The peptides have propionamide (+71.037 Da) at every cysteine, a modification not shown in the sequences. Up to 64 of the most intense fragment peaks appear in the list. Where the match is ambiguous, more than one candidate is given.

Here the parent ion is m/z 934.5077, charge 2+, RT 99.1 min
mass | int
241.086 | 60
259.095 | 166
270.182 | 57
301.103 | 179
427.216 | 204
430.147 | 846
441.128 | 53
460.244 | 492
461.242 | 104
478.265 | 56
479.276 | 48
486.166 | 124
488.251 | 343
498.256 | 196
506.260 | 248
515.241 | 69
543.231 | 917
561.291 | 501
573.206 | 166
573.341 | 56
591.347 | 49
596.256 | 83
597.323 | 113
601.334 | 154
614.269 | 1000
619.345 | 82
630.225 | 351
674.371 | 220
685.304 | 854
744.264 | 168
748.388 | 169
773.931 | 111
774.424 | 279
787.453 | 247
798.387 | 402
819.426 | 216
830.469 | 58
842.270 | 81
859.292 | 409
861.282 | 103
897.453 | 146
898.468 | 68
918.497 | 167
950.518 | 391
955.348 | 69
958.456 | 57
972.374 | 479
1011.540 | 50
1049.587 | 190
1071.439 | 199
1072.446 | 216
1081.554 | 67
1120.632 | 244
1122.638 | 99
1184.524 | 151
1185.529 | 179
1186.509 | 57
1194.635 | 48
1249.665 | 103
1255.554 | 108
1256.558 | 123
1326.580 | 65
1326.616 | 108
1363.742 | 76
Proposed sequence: (pyro)-EPLPSLEAVYLITPSEK - fair, 75%
Fragment annotation: 460.244 -> y4, 561.291 -> y5, 674.371 -> y6, 787.453 -> y7, 950.518 -> y8, 1049.587 -> y9, 1120.632 -> y10, 1249.665 -> y11, 773.931 -> y14(2+), 830.469 -> y15(2+), 506.260 -> b5, 619.345 -> b6, 748.388 -> b7, 819.426 -> b8, 918.497 -> b9, 1081.554 -> b10, 1194.635 -> b11, 488.251 -> b5-H2O, 601.334 -> b6-H2O, 478.265 -> a5, 591.347 -> a6, 427.216 -> PSLE internal, 498.256 -> PSLEA internal, 597.323 -> PSLEAV internal

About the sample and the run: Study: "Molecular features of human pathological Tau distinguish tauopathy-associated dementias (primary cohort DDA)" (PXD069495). The specimen is from Homo sapiens. Sample details: material: cerebral cortex; clinical group: chronic traumatic encephalopathy; extract: sarkosyl-insoluble fraction. Protease used: trypsin. Instrument for these spectra: timsTOF Pro.